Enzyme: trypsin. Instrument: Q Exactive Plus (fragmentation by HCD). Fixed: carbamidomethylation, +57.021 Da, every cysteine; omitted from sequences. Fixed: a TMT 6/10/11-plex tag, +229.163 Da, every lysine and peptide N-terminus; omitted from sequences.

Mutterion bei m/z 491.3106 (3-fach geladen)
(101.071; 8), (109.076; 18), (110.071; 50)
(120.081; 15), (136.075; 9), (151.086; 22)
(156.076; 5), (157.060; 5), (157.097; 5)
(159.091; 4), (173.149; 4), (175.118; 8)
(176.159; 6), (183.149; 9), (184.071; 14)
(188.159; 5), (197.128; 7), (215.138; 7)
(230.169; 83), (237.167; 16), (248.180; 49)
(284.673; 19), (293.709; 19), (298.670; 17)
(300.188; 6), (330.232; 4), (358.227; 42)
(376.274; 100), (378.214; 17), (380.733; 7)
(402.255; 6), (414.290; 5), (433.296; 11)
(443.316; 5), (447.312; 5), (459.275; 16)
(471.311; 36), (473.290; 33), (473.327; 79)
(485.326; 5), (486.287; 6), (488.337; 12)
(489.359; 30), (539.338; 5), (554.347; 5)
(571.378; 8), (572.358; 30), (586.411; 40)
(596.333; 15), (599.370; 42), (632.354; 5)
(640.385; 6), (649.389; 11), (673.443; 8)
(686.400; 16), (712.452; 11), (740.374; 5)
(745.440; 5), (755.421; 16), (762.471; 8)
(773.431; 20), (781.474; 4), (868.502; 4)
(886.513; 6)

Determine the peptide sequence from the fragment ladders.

Precursor m/z 491.3106 at 3+ works out to 1470.910 Da neutral mass.

Reading the y ions from the C-terminus, with water plus a proton (19.018) as the start:
y1 376.274: +357.256 = K(+229.16)
y2 473.327: +97.053 = P
y3 586.411: +113.084 = L/I
Final y -> MH+: 885.51 = residues left unassigned

b ladder as read from the N-terminus, with a proton (1.007) as the base:
b2 402.255: +401.248 = possibly A + T, after taking off the terminal +229.16
b3 473.290: +71.035 = A
b4 572.358: +99.068 = V
b5 686.400: +114.042 = N
b6 773.431: +87.031 = S
b7 886.513: +113.082 = L/I
Between the last b ion and the whole peptide (MH+ - H2O): 567.39 = residues left unassigned

Result: [gap 401.248]AVNSLLPK, incomplete where a mass is shown. I and L are not distinguished.

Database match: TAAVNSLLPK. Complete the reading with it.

The gap of 401.248 is (+229.16)-TA, calculated 401.248.
Total: 1470.918 Da calculated, 1470.910 Da from the precursor.

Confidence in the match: confident
Labelled peaks: 376.274 [y1]; 473.327 [y2]; 237.167 [y2^2]; 586.411 [y3]; 293.709 [y3^2]; 402.255 [b2]; 473.290 [b3]; 572.358 [b4]; 686.400 [b5]; 773.431 [b6]; 886.513 [b7]; 554.347 [b4-H2O]; 755.421 [b6-H2O]; 868.502 [b7-H2O]; 745.440 [a6]; 230.169 [whole tag]